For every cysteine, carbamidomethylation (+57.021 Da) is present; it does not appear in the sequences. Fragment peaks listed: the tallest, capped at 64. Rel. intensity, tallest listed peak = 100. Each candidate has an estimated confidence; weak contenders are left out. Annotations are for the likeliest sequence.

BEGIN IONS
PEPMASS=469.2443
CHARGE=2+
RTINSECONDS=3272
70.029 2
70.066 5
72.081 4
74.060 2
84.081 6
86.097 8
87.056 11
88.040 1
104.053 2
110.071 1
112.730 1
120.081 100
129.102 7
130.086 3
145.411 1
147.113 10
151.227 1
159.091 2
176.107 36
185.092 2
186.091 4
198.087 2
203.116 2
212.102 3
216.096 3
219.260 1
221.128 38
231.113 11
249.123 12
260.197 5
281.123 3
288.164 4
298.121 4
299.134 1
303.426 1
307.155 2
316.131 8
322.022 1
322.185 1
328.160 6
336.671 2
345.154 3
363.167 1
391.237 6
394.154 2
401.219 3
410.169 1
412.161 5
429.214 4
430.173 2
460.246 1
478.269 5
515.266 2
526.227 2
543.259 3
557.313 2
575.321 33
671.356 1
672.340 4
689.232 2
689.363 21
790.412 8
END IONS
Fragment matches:
147.113	y1
260.197	y2
391.237	y3
478.269	y4
575.321	y5
288.164	y5^2+
689.363	y6
790.412	y7
249.123	b2
363.167	b3
129.102	y1-H2O
130.086	y1-NH3
557.313	y5-H2O
671.356	y6-H2O
672.340	y6-NH3
336.671	y6-NH3^2+
231.113	b2-H2O
345.154	b3-H2O
221.128	a2
185.092	int. PS
198.087	int. TN-H2O
212.102	int. NP
216.096	int. TN
281.123	int. NPS-H2O
298.121	int. PSM-H2O
299.134	int. NPS
316.131	int. PSM
429.214	int. PSML
430.173	int. NPSM
70.066	Imm-P
74.060	Imm-T
84.081	Imm-K-NH3
86.097	Imm-L/I
87.056	Imm-N
104.053	Imm-M
120.081	Imm-F
Top candidate: FTNPSMLK
Confidence: 0.99
Chemical formula: C42H68N10O12S
Calculated monoisotopic mass: 936.4739 Da
Intensity explained: 80%
Source protein: Valine--tRNA ligase (valS, A0ABN3ZE92)

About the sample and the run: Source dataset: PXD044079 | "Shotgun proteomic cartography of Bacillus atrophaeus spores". Species of origin: Bacillus atrophaeus ATCC 9372. Digestion protease: trypsin. The measurements were made on Q Exactive HF.